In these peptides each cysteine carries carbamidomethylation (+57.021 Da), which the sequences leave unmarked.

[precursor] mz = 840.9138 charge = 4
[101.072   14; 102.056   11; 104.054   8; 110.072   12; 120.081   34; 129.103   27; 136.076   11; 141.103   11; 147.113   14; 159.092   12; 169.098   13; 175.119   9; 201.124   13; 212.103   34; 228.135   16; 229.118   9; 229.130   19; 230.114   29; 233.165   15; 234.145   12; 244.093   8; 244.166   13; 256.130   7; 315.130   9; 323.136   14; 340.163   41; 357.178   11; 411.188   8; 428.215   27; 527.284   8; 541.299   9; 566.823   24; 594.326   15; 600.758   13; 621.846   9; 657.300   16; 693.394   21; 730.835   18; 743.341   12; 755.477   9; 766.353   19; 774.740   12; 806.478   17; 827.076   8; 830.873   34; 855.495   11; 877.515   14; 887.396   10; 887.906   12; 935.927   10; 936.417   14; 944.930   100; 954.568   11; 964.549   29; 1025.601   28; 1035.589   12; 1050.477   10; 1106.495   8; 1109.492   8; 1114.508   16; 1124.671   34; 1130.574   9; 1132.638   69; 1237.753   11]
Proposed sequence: KQGSTTDNACHLFAELDPNQPASAIVNFVSK isolated at M+1 (very likely)
Mods: only the fixed ones; Monoisotopic mass: 3358.6252 Da; Share of listed intensity explained: 67%; Cleavages seen: 16 of 30; Source protein: Tensin-1 (TNS1, Q9HBL0); Protein positions: 1800-1830; Taxon: Homo sapiens; Order taken from the database: K1-H11, L16-D17, P18-N19, N27-V29
Marked peaks: 101.072 [imm. Q], 102.056 [imm. E], 110.072 [imm. H], 120.081 [imm. F], 129.103 [y1-H2O], 141.103 [internal PA-CO], 147.113 [y1], 169.098 [internal PA], 201.124 [internal LD-CO], 212.103 [internal PN], 229.118 [internal LD], 230.114 [internal ASA], 234.145 [y2], 256.130 [internal PAS], 340.163 [internal PNQ], 566.823 [y11²⁺], 594.326 [y5], 600.758 [b11²⁺], 621.846 [y12-H2O²⁺], 657.300 [b12²⁺], 693.394 [y6], 730.835 [b13²⁺], 743.341 [b20³⁺], 766.353 [b14²⁺], 806.478 [y7], 830.873 [b15²⁺], 877.515 [y8], 935.927 [b17-H2O²⁺], 936.417 [b17-NH3²⁺], 944.930 [b17²⁺], 964.549 [y9], 1035.589 [y10], 1050.477 [b19²⁺], 1114.508 [b20²⁺], 1132.638 [y11]

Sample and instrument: Origin (species): Homo sapiens. Experimental condition: material: bladder tissue; method: LC-MS/MS, Q Exactive HF. Protease: trypsin. Fragmentation: HCD.